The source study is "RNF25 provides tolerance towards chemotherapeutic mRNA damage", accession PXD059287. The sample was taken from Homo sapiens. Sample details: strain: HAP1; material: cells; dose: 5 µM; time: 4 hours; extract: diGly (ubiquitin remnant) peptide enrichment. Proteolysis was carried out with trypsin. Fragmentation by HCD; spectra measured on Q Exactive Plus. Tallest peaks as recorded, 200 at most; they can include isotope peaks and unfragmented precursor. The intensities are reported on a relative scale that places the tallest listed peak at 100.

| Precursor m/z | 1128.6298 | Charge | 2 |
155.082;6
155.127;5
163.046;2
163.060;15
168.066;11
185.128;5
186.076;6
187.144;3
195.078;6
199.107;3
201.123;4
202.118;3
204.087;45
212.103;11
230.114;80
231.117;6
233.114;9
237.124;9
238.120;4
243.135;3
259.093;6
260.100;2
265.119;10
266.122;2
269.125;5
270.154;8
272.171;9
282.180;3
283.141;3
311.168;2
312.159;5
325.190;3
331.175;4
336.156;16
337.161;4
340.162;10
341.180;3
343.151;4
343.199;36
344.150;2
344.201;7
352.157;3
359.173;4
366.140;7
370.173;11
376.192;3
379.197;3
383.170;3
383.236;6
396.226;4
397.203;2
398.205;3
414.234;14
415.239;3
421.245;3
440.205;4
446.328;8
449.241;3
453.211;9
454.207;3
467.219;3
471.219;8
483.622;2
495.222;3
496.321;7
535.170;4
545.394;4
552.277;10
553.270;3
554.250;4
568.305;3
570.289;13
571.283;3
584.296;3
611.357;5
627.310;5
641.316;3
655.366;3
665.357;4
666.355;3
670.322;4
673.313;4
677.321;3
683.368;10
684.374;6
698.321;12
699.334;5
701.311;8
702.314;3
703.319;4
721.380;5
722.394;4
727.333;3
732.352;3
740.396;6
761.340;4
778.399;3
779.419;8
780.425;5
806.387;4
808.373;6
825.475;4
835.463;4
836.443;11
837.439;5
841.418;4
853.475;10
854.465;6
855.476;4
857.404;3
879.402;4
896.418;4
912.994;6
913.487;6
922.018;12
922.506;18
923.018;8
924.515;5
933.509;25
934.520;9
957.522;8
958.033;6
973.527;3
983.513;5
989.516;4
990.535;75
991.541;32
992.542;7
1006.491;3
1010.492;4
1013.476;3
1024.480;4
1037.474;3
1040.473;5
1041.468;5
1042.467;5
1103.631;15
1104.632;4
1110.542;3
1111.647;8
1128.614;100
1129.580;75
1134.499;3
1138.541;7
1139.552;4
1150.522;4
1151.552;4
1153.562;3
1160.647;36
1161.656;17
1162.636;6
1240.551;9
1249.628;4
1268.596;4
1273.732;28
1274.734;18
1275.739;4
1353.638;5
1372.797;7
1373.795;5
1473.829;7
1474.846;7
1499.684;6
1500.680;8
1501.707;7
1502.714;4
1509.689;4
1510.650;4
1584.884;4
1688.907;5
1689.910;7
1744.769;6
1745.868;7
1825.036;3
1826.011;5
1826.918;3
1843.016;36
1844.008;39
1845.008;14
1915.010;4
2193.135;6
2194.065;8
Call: TQIAPGSQTVLGIGPGPADLIDK(+8) (high)
PTMs: a heavy SILAC label on K23; Calculated monoisotopic mass: 2255.2253 Da; Share of listed intensity explained: 51%; Cleavages seen: 16 of 22; From protein: Peptidyl-tRNA hydrolase 2, mitochondrial (PTRH2, Q9Y3E5); Residues: 149-171; Species: Homo sapiens; Precursor neutral mass: 2255.245 Da; Order not shown by the fragments: T1-Q2, P5-G6, S7-Q8, P15-A18
Peak annotations: int PG = 155.082; y(1) = 155.127; int IA = 185.128; int TV = 201.123; a(2) = 202.118; b(2)-H2O = 212.103; b(2) = 230.114; b(2) 13C = 231.117; y(2) = 270.154; int IAP = 282.180; b(3)-H2O = 325.190; b(3) = 343.199; b(3) 13C = 344.201; int PGSQ = 370.173; y(3) = 383.236; b(4)-H2O = 396.226; b(4)-NH3 = 397.203; b(4) = 414.234; b(4) 13C = 415.239; int PGSQT = 471.219; y(4) = 496.321; b(6) = 568.305; int PGSQTV = 570.289; y(5) = 611.357; y(6)-NH3 = 665.357; y(6)-NH3 13C = 666.355; y(17)-NH3++ = 836.443; y(19)-H2O++ = 912.994; y(19)++ = 922.018; y(9) = 933.509; y(9) 13C = 934.520; y(20)++ = 957.522; y(10)-NH3 = 973.527; b(10) = 983.513; y(10) = 990.535; y(10) 13C = 991.541; y(10) 13C2 = 992.542; y(11) = 1103.631; y(11) 13C = 1104.632; precursor++ = 1128.614; y(12) = 1160.647; y(12) 13C = 1161.656; y(13) = 1273.732; y(13) 13C = 1274.734; y(13) 13C2 = 1275.739; y(14) = 1372.797; y(14) 13C = 1373.795; y(15) = 1473.829; y(16)-NH3 = 1584.884; y(17) = 1688.907; y(17) 13C = 1689.910; y(19)-NH3 = 1826.011; y(19) = 1843.016; y(19) 13C = 1844.008; y(19) 13C2 = 1845.008